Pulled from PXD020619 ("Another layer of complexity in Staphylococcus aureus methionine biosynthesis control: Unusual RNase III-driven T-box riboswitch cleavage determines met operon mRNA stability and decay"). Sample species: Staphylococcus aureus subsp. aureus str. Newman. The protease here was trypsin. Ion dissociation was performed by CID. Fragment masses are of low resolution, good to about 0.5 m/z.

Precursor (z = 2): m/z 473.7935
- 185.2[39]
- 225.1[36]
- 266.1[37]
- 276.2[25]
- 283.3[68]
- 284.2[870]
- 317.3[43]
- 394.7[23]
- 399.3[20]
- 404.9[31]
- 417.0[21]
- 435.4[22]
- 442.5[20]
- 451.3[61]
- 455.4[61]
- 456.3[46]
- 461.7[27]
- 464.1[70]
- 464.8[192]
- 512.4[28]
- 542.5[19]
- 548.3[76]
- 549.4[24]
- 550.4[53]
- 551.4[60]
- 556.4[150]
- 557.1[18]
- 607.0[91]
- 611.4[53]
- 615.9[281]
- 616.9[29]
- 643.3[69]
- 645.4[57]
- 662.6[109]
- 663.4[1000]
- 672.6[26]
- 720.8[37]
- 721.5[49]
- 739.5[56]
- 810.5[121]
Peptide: K[+8.0142]AQVIDVR[+10.0083], probability 0.99
Modified residues: a heavy SILAC label on K1 and a heavy SILAC label on R8
Theoretical neutral mass: 945.5726 Da
Precursor error: -0.2 ppm
Cleavages seen: 7 of 7
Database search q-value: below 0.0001
Protein match: Uncharacterized protein (NWMN_1438, A0A0H3K8R8)
Precursor neutral mass: 945.572 Da
Order not fixed by the main ion series: none
Marked peaks:
  185.2 y1+ +R[+10.0083]
  284.2 y2+ +V
  399.3 y3+ +D
  512.4 y4+ +I
  611.4 y5+ +V
  739.5 y6+ +Q
  810.5 y7+ +A
  435.4 b4+
  548.3 b5+ +I
  663.4 b6+ +D
  721.5 y6-H2O+
  645.4 b6-H2O+
  464.8 precursor-H2O++
  549.4 b5+ 13C